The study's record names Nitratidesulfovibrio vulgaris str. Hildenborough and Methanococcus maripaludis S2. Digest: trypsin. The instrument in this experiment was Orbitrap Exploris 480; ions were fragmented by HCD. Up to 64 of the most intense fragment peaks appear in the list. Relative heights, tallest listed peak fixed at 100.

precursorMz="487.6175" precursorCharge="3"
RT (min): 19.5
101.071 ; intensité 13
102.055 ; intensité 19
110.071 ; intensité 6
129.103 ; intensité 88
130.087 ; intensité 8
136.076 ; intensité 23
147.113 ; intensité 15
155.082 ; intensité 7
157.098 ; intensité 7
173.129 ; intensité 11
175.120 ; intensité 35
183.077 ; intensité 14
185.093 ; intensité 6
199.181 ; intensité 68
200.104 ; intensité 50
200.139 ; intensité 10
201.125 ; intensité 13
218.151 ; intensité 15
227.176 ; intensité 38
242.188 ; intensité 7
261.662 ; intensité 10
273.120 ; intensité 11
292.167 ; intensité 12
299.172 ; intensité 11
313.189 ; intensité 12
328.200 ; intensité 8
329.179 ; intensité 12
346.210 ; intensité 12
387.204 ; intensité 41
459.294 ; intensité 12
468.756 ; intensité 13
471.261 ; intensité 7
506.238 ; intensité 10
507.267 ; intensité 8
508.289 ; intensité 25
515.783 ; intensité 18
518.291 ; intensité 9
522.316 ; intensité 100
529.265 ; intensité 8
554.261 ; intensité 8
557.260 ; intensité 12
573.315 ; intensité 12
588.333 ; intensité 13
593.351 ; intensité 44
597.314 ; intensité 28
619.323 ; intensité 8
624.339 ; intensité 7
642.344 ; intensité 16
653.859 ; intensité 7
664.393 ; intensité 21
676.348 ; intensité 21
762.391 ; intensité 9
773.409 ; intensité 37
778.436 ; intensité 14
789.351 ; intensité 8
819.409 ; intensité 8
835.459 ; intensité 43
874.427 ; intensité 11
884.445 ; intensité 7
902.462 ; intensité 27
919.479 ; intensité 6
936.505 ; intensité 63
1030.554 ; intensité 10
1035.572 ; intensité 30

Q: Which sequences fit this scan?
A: ILAQVTGNAAPHLR
Estimated probability: 0.99
Other possibilities: nothing close

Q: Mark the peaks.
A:
mz,ion
101.071,imm. Q
110.071,imm. H
173.129,VT-CO internal
175.120,y1
199.181,a2
200.104,AQ internal
201.125,VT internal
227.176,b2
261.662,y4++
273.120,TGN internal
299.172,AQV internal
313.189,LAQ internal
468.756,y9++
518.291,y10++
522.316,y4
573.315,y11-H2O++
593.351,y5
664.393,y6
778.436,y7
835.459,y8
919.479,y9-NH3
936.505,y9
1035.572,y10
Likely also present: IKSPSEIYKEGQEIQAK (4+), giving y1 147.113, y2 218.151, b2 242.188, y3 346.210, y4 459.294, y5 588.333, b6 642.344, y8 902.462, y9 1030.554